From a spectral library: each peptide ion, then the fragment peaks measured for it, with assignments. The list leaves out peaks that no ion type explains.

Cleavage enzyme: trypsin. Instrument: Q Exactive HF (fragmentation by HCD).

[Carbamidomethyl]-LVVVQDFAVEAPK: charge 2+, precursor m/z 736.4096
```text
[143.1174, 9999] = a1
[242.1853, 9018] = a2
[270.1800, 4406] = b2
[1202.6373, 1559] = y11
[369.2481, 1545] = b3
[244.1645, 1387] = y2
[120.0805, 1317] = F immonium
[129.1019, 1174] = y1-H2O
[1103.5687, 1027] = y10
[1004.5029, 790] = y9
[315.2017, 781] = y3
[444.2428, 735] = y4
[876.4424, 542] = y8
[101.0709, 515] = Q immonium
[147.1120, 504] = y1
[171.1484, 474] = internal VV-CO
[244.0921, 460] = internal QD
[228.1331, 450] = internal VQ
[102.0549, 411] = E immonium
[433.2076, 396] = internal DFAV
[171.1124, 389] = b1
[987.4742, 373] = y9-NH3
[199.1436, 369] = internal VV
[543.3164, 368] = y5
```
Confidence: 85%